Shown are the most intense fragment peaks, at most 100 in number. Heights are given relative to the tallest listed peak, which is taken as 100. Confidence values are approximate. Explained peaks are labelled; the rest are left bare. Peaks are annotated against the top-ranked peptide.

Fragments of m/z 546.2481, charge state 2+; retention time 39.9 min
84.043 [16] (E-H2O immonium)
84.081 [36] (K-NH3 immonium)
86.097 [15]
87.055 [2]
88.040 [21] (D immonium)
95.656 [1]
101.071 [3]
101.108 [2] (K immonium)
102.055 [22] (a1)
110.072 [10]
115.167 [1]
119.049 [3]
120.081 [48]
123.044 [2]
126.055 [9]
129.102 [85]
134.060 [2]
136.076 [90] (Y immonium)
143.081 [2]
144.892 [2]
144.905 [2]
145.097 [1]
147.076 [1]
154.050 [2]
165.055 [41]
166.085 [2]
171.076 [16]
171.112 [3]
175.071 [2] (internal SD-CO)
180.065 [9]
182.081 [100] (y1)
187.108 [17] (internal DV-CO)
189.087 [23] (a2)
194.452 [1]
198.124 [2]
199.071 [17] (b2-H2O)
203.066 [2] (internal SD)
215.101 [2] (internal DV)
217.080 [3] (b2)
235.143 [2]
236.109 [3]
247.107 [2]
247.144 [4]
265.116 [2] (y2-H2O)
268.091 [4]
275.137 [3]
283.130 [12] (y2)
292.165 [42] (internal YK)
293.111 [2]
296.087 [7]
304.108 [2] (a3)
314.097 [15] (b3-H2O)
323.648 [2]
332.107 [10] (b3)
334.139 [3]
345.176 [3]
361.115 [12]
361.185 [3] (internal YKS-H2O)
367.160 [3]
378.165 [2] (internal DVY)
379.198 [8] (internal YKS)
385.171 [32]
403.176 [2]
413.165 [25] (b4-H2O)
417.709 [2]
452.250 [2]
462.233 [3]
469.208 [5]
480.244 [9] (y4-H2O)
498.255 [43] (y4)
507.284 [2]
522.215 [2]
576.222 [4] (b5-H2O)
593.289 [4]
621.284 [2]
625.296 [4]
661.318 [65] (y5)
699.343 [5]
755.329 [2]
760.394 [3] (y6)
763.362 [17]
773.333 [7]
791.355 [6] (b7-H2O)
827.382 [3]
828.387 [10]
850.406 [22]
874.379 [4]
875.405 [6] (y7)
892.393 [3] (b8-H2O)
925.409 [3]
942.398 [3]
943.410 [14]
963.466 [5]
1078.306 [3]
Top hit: ESDVYKSTY
Match confidence: 99%
Competing matches: none found
Modifications: none
Cleavages seen: 6 of 8
Source protein: Zinc finger protein 398 (ZNF398, Q8TD17)
Protein positions: 249-257
Organism: Homo sapiens

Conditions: The sample was prepared from Homo sapiens. Sample conditions: extract: MHC class I immunoprecipitated peptides. Take into account that no protease digestion was applied to these peptides. MS/MS acquired on orbitrap.